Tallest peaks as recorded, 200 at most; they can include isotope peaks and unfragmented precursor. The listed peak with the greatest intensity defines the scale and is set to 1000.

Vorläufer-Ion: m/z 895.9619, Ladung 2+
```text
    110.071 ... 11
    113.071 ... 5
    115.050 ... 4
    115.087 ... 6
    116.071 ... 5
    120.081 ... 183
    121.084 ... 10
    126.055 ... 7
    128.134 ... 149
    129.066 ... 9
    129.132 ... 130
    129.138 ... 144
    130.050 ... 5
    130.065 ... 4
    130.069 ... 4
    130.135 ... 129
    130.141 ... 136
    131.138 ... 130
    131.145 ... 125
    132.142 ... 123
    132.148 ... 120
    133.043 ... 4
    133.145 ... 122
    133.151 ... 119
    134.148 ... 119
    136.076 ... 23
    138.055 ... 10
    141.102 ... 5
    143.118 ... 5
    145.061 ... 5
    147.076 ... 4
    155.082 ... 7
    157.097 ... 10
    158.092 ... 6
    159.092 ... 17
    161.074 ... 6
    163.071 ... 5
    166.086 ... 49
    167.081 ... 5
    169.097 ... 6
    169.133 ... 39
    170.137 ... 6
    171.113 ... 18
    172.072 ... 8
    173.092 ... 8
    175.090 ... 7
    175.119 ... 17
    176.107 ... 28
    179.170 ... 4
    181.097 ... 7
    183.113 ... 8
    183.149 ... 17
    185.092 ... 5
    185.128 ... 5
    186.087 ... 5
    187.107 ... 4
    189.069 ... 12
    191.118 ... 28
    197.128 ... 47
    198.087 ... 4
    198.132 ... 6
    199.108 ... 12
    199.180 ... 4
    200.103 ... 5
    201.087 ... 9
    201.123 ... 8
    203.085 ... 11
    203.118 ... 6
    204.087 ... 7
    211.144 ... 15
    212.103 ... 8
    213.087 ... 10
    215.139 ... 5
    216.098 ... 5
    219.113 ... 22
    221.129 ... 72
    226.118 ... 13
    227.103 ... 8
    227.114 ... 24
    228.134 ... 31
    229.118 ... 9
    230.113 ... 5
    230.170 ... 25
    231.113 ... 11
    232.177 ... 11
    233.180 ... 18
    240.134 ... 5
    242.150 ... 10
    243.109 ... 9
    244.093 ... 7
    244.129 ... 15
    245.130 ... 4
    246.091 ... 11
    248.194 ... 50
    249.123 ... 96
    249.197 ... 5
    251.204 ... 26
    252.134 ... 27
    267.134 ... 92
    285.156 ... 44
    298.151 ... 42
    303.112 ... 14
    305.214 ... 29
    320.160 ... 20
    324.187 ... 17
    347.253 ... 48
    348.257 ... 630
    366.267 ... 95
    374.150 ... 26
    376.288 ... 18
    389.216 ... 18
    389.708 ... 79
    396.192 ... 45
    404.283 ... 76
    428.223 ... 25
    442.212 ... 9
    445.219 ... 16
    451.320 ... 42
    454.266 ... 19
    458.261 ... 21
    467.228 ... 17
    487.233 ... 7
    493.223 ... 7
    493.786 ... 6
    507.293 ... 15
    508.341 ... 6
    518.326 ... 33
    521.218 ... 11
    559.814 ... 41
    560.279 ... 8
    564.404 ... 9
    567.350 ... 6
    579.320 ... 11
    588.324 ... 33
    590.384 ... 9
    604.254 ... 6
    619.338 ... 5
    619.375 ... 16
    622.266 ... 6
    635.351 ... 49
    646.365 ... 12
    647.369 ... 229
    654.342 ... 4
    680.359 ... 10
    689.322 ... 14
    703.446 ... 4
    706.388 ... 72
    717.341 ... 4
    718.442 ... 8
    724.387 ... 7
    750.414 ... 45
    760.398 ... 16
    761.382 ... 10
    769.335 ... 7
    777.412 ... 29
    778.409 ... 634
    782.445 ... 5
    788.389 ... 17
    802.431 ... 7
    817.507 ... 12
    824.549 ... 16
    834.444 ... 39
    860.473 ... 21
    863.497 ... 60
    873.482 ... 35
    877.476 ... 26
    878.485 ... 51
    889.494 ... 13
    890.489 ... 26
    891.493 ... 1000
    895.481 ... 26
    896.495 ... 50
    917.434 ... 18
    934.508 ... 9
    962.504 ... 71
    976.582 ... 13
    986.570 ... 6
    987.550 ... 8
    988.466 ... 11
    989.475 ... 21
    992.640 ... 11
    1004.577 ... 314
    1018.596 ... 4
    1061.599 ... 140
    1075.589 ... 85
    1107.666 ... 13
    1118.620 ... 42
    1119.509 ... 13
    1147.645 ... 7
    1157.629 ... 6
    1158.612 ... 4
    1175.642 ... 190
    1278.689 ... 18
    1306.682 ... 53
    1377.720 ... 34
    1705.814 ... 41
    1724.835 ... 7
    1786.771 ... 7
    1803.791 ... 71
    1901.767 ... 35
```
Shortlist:
1. [TMTpro]-VNEMIIGGGMAFTF	0.99
Matched intensity: 64%; Protein match: Phosphoglycerate kinase 1 (Pgk1, P16617); Position in protein: 231-244; Species: Rattus norvegicus; Observed mass: 1789.909 Da; Order not shown by the fragments: none
Marked peaks: 166.086: y1 | 267.134: y2 | 404.283: b1 | 518.326: b2 | 647.369: b3 | 778.409: b4 | 891.493: b5 | 1004.577: b6 | 1061.599: b7 | 1118.620: b8 | 1175.642: b9 | 1306.682: b10 | 1377.720: b11 | 249.123: y2-H2O | 396.192: y3-H2O | 467.228: y4-H2O | 769.335: y8-H2O | 760.398: b4-H2O | 761.382: b4-NH3 | 873.482: b5-H2O | 986.570: b6-H2O | 987.550: b6-NH3 | 1157.629: b9-H2O | 1158.612: b9-NH3 | 376.288: a1 | 619.375: a3 | 750.414: a4 | 863.497: a5 | 976.582: a6 | 1147.645: a9 | 1278.689: a10 | 115.050: int GG | 143.118: int IG-CO | 161.074: int GM-CO | 171.113: int IG | 172.072: int GGG | 175.090: int MA-CO | 189.069: int GM | 191.118: int AF-CO | 203.085: int MA | 216.098: int NE-CO | 219.113: int AF | 228.134: int IGG | 244.093: int NE | 245.130: int MI | 246.091: int GGM | 285.156: int IGGG | 303.112: int GGGM | 320.160: int AFT | 120.081: F immonium | 305.214: cleaved tag | 128.134: reporter ion | 129.132: reporter ion | 129.138: reporter ion | 130.135: reporter ion | 130.141: reporter ion | 131.138: reporter ion | 131.145: reporter ion | 132.142: reporter ion | 132.148: reporter ion | 133.145: reporter ion | 133.151: reporter ion | 134.148: reporter ion | 121.084: F immonium M+1

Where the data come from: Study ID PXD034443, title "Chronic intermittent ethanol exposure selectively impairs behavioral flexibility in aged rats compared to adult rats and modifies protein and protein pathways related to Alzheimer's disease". The origin of the sample is Rattus norvegicus. The enzyme used for digestion was trypsin. MS used: Q Exactive HF.